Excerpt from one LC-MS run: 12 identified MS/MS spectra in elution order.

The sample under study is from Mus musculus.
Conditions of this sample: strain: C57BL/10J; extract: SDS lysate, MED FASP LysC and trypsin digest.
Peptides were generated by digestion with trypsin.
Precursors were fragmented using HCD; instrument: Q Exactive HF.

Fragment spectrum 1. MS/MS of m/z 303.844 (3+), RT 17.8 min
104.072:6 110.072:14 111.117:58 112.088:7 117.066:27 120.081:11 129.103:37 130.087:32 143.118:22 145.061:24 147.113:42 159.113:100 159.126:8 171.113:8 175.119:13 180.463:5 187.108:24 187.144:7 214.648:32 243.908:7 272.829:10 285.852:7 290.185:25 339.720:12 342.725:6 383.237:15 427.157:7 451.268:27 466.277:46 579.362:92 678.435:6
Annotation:
147.11 → y1
466.28 → y3
579.36 → y4
290.19 → y4^2+
678.44 → y5
339.72 → y5^2+
383.24 → y6^2+
145.06 → b2
129.10 → y1-H2O
130.09 → y1-NH3
117.07 → a2
159.11 → int. SV-CO
187.11 → int. SV
112.09 → immonium R-NH3
Top candidate: GSSVLYRK - 0.99
Backbone bonds with an ion: 5 of 7
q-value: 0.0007

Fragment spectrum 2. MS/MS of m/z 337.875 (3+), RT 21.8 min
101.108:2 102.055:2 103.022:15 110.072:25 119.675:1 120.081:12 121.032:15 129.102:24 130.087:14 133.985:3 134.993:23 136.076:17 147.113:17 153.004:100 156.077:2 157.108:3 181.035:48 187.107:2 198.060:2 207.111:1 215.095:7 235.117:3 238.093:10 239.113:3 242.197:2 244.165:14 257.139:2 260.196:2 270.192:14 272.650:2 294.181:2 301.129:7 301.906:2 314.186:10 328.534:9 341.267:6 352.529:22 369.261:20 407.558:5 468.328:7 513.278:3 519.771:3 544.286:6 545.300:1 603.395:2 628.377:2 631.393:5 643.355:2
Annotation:
147.11 → y1
244.17 → y2
544.29 → y4
272.65 → y4^2+
643.36 → y5
270.19 → b2
369.26 → b3
468.33 → b4
631.39 → b5
129.10 → y1-H2O
130.09 → y1-NH3
242.20 → a2
341.27 → a3
603.40 → a5
101.11 → immonium K
110.07 → immonium H
136.08 → immonium Y
Top candidate: RIVVYHPK - 0.99
Backbone bonds with an ion: 6 of 7
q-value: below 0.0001

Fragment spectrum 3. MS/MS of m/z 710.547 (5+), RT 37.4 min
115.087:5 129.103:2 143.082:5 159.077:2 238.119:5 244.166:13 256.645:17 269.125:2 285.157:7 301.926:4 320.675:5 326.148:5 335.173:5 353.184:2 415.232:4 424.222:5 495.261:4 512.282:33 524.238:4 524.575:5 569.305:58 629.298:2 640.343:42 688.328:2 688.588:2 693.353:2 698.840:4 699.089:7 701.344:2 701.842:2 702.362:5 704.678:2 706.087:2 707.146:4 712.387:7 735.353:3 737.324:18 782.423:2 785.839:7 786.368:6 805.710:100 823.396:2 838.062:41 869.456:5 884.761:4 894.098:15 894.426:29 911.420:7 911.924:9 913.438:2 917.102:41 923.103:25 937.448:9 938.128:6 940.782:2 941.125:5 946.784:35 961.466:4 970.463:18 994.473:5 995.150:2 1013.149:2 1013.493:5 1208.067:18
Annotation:
244.17 → y2
415.23 → y4
512.28 → y5
256.65 → y5^2+
569.31 → y6
285.16 → y6^2+
640.34 → y7
320.68 → y7^2+
782.42 → y9
869.46 → y10
737.32 → b11^2+
524.24 → b12^3+
911.42 → b15^2+
1208.07 → b20^2+
805.71 → b20^3+
838.06 → b21^3+
894.10 → b23^3+
923.10 → b24^3+
946.78 → b25^3+
970.46 → b26^3+
1013.15 → b28^3+
129.10 → y1-H2O
495.26 → y5-NH3
707.15 → prec-NH3^5+
115.09 → int. AA-CO
143.08 → int. AA
159.08 → int. AS
269.13 → int. PGN
326.15 → int. GPGN
353.18 → int. PPAS
424.22 → int. PPASA
524.58 → b12^3+ isotope
894.43 → b23^3+ isotope
911.92 → b15^2+ isotope
1013.49 → b28^3+ isotope
Top candidate: MEEEQRQRQEEPPPGPQRPDPPASAAAGPGNPK - 0.90
Backbone bonds with an ion: 13 of 32
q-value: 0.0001

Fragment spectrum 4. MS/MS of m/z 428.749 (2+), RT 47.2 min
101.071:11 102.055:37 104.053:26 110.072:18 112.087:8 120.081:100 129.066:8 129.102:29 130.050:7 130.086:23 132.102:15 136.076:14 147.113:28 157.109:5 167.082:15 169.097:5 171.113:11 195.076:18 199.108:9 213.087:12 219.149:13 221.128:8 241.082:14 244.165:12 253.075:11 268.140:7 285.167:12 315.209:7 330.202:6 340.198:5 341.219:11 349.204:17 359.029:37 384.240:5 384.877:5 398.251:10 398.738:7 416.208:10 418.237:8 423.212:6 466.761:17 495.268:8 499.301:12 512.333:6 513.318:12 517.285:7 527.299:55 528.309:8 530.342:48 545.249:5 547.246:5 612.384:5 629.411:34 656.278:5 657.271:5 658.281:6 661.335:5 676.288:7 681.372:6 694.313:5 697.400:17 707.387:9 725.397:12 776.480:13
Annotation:
132.10 → y1
330.20 → y3
285.17 → b2
398.25 → b3
527.30 → b4
725.40 → b6
268.14 → b2-NH3
707.39 → b6-H2O
499.30 → a4
697.40 → a6
101.07 → immonium Q
102.06 → immonium E
112.09 → immonium R-NH3
Top candidate: RQLEPTL - 0.90
Backbone bonds with an ion: 4 of 6
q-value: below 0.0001

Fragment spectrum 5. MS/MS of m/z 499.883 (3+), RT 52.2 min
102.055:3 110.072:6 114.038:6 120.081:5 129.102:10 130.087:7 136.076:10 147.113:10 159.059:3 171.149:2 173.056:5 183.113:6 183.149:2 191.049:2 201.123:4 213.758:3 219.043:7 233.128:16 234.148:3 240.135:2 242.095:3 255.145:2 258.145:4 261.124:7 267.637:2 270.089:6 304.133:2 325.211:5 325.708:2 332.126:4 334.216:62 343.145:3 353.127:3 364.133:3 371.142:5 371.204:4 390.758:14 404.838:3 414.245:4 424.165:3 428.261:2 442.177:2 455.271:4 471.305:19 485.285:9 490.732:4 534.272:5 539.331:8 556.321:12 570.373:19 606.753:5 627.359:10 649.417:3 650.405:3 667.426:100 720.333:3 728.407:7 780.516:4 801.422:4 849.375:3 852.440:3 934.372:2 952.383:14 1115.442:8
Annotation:
147.11 → y1
234.15 → y2
371.20 → y3
534.27 → y4
267.64 → y4^2+
720.33 → y6
849.38 → y7
952.38 → y8
1115.44 → y9
606.75 → y10^2+
404.84 → y10^3+
173.06 → b2
129.10 → y1-H2O
130.09 → y1-NH3
934.37 → y8-H2O
258.15 → a3
102.06 → immonium E
110.07 → immonium H
136.08 → immonium Y
Top candidate: DGLPYCEADYHSK - 0.99
Backbone bonds with an ion: 10 of 12
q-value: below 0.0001

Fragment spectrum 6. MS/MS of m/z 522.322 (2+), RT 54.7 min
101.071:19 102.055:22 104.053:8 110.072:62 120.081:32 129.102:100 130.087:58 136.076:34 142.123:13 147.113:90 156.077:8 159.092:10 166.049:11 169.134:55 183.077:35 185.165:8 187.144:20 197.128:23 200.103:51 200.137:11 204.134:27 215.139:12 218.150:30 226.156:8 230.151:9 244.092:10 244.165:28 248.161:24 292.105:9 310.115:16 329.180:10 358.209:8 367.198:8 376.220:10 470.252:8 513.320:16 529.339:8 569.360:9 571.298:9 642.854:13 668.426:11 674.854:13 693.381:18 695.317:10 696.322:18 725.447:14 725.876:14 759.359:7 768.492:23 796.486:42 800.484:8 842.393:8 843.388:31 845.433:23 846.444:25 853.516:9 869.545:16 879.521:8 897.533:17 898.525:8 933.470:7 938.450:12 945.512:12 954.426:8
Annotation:
147.11 → y1
248.16 → y2
376.22 → y4
569.36 → b4
668.43 → b5
725.45 → b6
796.49 → b7
897.53 → b8
129.10 → y1-H2O
130.09 → y1-NH3
230.15 → y2-H2O
358.21 → y4-H2O
879.52 → b8-H2O
768.49 → a7
513.32 → prec-H2O^2+
329.18 → int. VGAT
159.09 → immonium W
Top candidate: WRIIVGATK - 0.98
Backbone bonds with an ion: 5 of 8
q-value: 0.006

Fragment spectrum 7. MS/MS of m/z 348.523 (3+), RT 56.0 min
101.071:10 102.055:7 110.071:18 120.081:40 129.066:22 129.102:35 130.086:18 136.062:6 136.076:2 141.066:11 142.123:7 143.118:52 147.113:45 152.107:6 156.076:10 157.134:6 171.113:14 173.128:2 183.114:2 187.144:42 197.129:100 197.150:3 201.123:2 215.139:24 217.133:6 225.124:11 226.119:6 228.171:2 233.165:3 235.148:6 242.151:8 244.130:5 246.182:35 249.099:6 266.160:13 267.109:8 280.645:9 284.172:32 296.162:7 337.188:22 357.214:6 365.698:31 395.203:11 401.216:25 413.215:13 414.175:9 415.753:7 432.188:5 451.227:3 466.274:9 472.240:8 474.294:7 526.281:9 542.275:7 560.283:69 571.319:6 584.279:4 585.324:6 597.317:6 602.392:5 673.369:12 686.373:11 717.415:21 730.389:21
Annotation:
147.11 → y1
284.17 → y2
413.22 → y3
560.28 → y4
280.65 → y4^2+
673.37 → y5
337.19 → y5^2+
730.39 → y6
365.70 → y6^2+
401.22 → y7^2+
129.10 → y1-H2O
130.09 → y1-NH3
266.16 → y2-H2O
395.20 → y3-H2O
542.28 → y4-H2O
225.12 → b2-H2O
296.16 → b3-H2O
102.06 → a1
215.14 → a2
101.07 → int. AG-CO
129.07 → int. AG
143.12 → int. GL-CO
171.11 → int. GL
242.15 → int. LAG
249.10 → int. EH-H2O
267.11 → int. EH
414.18 → int. FEH
110.07 → immonium H
120.08 → immonium F
Top candidate: ELAGLFEHK - 0.99
Backbone bonds with an ion: 7 of 8
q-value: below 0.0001

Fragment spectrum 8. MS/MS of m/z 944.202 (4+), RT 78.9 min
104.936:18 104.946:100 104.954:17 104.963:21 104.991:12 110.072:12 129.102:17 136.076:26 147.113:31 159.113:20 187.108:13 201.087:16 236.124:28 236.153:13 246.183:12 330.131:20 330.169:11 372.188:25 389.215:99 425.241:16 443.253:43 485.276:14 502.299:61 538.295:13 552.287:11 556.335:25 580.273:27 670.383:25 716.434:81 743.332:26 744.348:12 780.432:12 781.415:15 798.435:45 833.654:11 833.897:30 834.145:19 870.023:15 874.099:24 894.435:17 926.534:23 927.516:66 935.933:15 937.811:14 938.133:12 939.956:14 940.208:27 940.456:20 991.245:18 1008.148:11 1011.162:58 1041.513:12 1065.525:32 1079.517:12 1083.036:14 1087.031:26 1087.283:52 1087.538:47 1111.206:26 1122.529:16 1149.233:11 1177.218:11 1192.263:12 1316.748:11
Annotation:
147.11 → y1
246.18 → y2
538.30 → y4
874.10 → y22^3+
1011.16 → y26^3+
1065.53 → y27^3+
1111.21 → y28^3+
201.09 → b2
330.13 → b3
580.27 → b5
743.33 → b6
1008.15 → b26^3+
1079.52 → b28^3+
1122.53 → b29^3+
129.10 → y1-H2O
939.96 → prec-NH3^4+
110.07 → immonium H
136.08 → immonium Y
940.21 → prec-NH3^4+ isotope
940.46 → prec-NH3^4+ 2nd isotope
Top candidate: AEELHYPQGEHRADYDREALLGVQEDVDEYVK - 0.90
Backbone bonds with an ion: 11 of 31
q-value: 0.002

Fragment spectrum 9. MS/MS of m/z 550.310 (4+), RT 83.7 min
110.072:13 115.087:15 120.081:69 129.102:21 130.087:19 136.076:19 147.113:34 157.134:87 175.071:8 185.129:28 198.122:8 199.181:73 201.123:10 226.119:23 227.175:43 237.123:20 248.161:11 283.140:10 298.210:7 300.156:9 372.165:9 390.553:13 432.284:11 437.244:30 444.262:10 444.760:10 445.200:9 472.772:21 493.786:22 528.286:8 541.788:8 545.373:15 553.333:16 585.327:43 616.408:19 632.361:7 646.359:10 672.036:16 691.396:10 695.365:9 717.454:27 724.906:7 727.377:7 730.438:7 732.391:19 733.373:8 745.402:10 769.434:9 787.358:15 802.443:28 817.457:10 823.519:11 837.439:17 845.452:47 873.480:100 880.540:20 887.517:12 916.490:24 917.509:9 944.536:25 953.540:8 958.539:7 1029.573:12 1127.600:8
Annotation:
147.11 → y1
691.40 → y6
887.52 → y8
444.26 → y8^2+
944.54 → y9
472.77 → y9^2+
585.33 → y11^2+
390.55 → y11^3+
672.04 → y18^3+
185.13 → b2
300.16 → b3
916.49 → b8
1029.57 → b9
129.10 → y1-H2O
130.09 → y1-NH3
201.12 → y2-NH3
823.52 → y8-CH4SO
880.54 → y9-CH4SO
528.29 → y10-NH3^2+
553.33 → y11-CH4SO^2+
157.13 → a2
283.14 → int. PQG
120.08 → immonium F
444.76 → y8^2+ isotope
Top candidate: ALDLAREFLPQGPVAM[Oxidation]RVAK - 0.90
Backbone bonds with an ion: 8 of 19
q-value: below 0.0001

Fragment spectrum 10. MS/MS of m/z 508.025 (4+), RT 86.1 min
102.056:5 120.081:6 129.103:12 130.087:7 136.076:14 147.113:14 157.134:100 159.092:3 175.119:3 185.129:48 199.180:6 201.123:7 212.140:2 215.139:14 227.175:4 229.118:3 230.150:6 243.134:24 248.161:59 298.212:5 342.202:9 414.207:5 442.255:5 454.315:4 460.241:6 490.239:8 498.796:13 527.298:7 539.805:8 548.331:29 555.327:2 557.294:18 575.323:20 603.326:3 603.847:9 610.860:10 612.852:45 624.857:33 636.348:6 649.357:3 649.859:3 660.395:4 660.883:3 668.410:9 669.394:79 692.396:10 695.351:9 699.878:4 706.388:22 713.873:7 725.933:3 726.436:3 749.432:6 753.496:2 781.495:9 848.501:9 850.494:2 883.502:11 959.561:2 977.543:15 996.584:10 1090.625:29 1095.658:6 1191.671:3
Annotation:
175.12 → y1
490.24 → y3
603.33 → y4
695.35 → y10^2+
414.21 → b4
527.30 → b5
649.36 → b11^2+
713.87 → b12^2+
102.06 → immonium E
120.08 → immonium F
159.09 → immonium W
649.86 → b11^2+ isotope
Top candidate: RGAEILPRQFEEIWER - 0.90
Backbone bonds with an ion: 7 of 15
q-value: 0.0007
Likely also present: ALLEVLGRLPPDTK (3+), giving y1 147.11, b2 185.13, y2 248.16, b3 298.21, y4 460.24, y5 557.29, y8 883.50, y9 996.58, y10 1095.66

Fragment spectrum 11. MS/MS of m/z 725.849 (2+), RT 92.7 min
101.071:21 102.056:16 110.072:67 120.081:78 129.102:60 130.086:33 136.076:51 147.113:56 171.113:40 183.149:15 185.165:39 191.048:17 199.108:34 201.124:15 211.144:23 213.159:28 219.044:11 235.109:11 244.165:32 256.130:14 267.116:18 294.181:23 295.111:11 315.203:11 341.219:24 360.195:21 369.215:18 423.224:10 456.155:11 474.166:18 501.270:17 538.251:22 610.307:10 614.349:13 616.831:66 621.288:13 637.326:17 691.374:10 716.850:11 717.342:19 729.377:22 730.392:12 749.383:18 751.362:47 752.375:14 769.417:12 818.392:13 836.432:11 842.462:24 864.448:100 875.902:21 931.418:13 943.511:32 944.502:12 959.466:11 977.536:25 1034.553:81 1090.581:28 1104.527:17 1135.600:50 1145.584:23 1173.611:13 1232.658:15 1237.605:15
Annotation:
147.11 → y1
294.18 → y2
423.22 → y3
538.25 → y4
637.33 → y5
751.36 → y6
864.45 → y7
977.54 → y8
1034.55 → y9
1135.60 → y10
1232.66 → y11
616.83 → y11^2+
219.04 → b2
474.17 → b5
129.10 → y1-H2O
130.09 → y1-NH3
456.16 → b5-H2O
191.05 → a2
716.85 → prec-H2O^2+
717.34 → prec-NH3^2+
171.11 → int. GI
199.11 → int. PT
256.13 → int. PTG
341.22 → int. ILN
369.22 → int. PTGI
102.06 → immonium E
120.08 → immonium F
Top candidate: DCPTGILNVDEFK - 0.99
Backbone bonds with an ion: 11 of 12
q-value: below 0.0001

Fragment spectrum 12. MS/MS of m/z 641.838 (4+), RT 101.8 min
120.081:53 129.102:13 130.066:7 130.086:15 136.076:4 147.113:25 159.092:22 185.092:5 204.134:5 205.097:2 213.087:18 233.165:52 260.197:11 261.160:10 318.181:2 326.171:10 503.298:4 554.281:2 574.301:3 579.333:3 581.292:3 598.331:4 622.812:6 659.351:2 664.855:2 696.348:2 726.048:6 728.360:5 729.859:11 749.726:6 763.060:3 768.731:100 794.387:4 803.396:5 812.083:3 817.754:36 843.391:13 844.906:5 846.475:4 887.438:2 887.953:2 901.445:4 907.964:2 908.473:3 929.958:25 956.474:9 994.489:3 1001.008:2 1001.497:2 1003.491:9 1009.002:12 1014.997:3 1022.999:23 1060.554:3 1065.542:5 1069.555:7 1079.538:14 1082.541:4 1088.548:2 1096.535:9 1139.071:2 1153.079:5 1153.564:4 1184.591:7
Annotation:
147.11 → y1
260.20 → y2
503.30 → y4
846.48 → y7
659.35 → y16^3+
726.05 → y18^3+
749.73 → y19^3+
768.73 → y20^3+
817.75 → y21^3+
261.16 → b2
318.18 → b3
1153.08 → b20^2+
129.10 → y1-H2O
130.09 → y1-NH3
233.17 → a2
205.10 → int. FG
120.08 → immonium F
159.09 → immonium W
Top candidate: LFGAAEVQRFNRDVDETIGWIK - 0.90
Backbone bonds with an ion: 9 of 21
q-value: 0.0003